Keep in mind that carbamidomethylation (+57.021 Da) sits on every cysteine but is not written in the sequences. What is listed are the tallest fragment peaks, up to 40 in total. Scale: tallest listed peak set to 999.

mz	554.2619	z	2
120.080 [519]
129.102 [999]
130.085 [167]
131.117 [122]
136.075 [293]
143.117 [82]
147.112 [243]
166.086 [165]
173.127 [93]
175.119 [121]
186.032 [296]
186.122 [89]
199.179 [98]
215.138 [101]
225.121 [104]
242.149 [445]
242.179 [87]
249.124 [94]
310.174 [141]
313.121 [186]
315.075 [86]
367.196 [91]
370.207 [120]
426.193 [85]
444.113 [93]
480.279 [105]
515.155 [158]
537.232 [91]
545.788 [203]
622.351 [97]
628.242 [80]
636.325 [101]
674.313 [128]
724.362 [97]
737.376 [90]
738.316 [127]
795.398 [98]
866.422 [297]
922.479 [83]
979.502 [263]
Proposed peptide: LQQPAEGAM(+15.99)F, very high, 99%
Mods: oxidation on M9; Elemental formula: C48H74N12O16S; Explained intensity: 30%; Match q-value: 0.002; From protein: Ubiquitin-conjugating enzyme E2 variant 1 (uev-1, O45495); Residues: 130-139; Neutral mass: 1106.509 Da
Fragment annotation:
120.080 [519] "Imm-F"
129.102 [999] "unassigned"
130.085 [167] "unassigned"
131.117 [122] "unassigned"
136.075 [293] "unassigned"
143.117 [82] "unassigned"
147.112 [243] "unassigned"
166.086 [165] "y1"
173.127 [93] "unassigned"
175.119 [121] "unassigned"
186.032 [296] "unassigned"
186.122 [89] "unassigned"
199.179 [98] "unassigned"
215.138 [101] "unassigned"
225.121 [104] "b2-NH3"
242.149 [445] "b2"
242.179 [87] "unassigned"
249.124 [94] "y2-CH4SO"
310.174 [141] "unassigned"
313.121 [186] "y2"
315.075 [86] "unassigned"
367.196 [91] "unassigned"
370.207 [120] "b3"
426.193 [85] "unassigned"
444.113 [93] "unassigned"
480.279 [105] "unassigned"
515.155 [158] "unassigned"
537.232 [91] "unassigned"
545.788 [203] "unassigned"
622.351 [97] "unassigned"
628.242 [80] "unassigned"
636.325 [101] "unassigned"
674.313 [128] "y7-CH4SO"
724.362 [97] "b7"
737.376 [90] "unassigned"
738.316 [127] "y7"
795.398 [98] "b8"
866.422 [297] "unassigned"
922.479 [83] "unassigned"
979.502 [263] "unassigned"

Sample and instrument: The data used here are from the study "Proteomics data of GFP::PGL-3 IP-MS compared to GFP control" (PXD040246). The material is from Caenorhabditis elegans. Recorded for this sample: material: embryos; treatment: heat stress (26 °C); extract: GFP-Trap immunoprecipitation. Digestion: trypsin. MS/MS on Orbitrap Exploris 480, fragmentation by HCD.